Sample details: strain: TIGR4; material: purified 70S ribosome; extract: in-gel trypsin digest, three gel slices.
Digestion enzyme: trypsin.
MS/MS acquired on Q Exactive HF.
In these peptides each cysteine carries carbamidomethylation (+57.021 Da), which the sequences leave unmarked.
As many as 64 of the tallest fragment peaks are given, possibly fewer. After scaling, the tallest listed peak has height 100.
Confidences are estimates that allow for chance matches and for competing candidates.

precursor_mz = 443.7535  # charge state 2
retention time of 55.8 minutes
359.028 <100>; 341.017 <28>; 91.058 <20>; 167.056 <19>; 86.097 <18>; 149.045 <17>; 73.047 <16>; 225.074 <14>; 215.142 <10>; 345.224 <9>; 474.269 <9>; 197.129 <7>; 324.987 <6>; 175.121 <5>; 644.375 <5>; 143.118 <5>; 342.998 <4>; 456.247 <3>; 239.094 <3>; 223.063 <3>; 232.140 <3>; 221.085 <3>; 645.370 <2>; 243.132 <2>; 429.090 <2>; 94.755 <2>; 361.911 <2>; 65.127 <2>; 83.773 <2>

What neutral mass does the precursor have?
The m/z less the proton mass (1.00728), all multiplied by 2, is 885.492 Da.

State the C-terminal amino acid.
Arginine, written R.

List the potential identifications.
ELGLEIGR
How sure: 99%

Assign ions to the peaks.
y(1) at 175.121, y(2) at 232.140, y(3) at 345.224, y(4) at 474.269, y(6) at 644.375, b(2) at 243.132, a(2) at 215.142, L/I immonium at 86.097

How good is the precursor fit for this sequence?
Error in ppm: +0.5 (calculated m/z 443.7533).

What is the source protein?
tRNA uridine 5-carboxymethylaminomethyl modification enzyme MnmG (mnmG, Q97T36), residues 191 to 198.

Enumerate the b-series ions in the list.
b2.

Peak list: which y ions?
y1, y2, y3, y4 and y6.